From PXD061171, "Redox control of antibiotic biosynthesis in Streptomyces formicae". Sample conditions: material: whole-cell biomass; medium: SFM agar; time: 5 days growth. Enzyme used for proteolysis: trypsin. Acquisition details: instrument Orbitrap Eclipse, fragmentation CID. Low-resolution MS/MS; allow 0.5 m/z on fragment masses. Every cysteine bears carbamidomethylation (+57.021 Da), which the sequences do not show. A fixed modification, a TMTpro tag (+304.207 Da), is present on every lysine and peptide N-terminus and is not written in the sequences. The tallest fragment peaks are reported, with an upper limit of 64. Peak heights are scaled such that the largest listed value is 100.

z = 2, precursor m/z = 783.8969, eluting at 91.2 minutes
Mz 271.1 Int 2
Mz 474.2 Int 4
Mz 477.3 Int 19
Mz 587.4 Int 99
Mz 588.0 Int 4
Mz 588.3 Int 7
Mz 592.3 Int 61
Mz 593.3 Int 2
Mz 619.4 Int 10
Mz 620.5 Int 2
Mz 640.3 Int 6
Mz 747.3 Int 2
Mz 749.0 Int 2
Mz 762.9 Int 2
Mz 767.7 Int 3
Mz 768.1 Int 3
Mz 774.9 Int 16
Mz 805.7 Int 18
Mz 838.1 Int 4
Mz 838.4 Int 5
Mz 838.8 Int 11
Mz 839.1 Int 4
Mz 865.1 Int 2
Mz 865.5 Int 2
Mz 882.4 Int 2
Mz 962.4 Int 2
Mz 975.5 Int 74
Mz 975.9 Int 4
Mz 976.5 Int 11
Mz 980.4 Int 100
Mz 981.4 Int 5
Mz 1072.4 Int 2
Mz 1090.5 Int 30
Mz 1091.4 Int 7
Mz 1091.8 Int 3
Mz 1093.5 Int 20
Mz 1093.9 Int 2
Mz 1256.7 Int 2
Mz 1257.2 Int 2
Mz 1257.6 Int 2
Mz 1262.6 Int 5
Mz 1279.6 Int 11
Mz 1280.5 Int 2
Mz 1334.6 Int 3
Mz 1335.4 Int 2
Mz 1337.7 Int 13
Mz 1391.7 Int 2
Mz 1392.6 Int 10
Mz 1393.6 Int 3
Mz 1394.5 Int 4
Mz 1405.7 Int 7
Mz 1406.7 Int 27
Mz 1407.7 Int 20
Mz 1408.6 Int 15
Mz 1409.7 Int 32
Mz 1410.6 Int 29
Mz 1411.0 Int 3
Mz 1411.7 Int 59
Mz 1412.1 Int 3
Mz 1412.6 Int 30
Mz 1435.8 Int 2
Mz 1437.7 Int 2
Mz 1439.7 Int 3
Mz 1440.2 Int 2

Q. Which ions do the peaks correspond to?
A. 474.2 y3 | 587.4 y4 | 975.5 y7 | 1090.5 y8 | 477.3 b2 | 592.3 b3 | 865.5 b5 | 980.4 b6 | 1093.5 b7 | 1279.6 b8 | 1392.6 b9 | 271.1 y2-NH3 | 1072.4 y8-H2O | 962.4 b6-H2O | 1262.6 b8-NH3 | 774.9 precursor-H2O++ | 593.3 b3 iso1 | 981.4 b6 iso1 | 1091.4 y8 iso1 | 1280.5 b8 iso1 | 1393.6 b9 iso1

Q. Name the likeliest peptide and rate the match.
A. GDDWSDLWLR
Conf.: very high, 99%

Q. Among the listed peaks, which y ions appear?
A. y3, y4, y7 and y8.

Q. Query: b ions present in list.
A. b2, b3, b5, b6, b7, b8 and b9.

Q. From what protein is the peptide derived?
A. WD40 domain protein beta Propeller (KY5_5701, A0A291QG87), residues 238 to 247.

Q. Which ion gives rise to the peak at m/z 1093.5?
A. mz=1093.5; ion=b7; description=the first 7 residues (GDDWSDL), charge 1+